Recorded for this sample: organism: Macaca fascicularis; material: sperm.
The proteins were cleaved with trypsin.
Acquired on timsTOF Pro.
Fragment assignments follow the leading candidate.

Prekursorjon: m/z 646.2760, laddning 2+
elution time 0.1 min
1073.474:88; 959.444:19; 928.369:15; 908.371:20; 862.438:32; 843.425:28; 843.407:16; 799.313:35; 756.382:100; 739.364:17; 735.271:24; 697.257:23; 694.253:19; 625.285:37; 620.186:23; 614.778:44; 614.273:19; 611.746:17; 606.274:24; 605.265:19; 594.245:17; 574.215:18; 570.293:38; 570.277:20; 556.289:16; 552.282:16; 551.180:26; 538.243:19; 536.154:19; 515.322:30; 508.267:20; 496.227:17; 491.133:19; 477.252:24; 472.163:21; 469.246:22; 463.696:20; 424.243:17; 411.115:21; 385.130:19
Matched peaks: y4 at 469.246; y5 +T at 570.293; y8 +SSV at 843.425; y10 +DD at 1073.474; y5-H2O at 552.282; y7-NH3 at 739.364
Assignment: AM[Oxidation]DDSSVTGHQK
Probability correct: 90%
Competing matches: none in contention
PTMs: oxidation on M2
Elemental formula: C50H82N16O22S
Monoisotopic mass: 1290.5510 Da
Share of listed intensity explained: 20%
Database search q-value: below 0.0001
Measured neutral mass: 1290.537 Da
Residues whose order the peaks leave open: A1-M2, S5-V7, G9-K12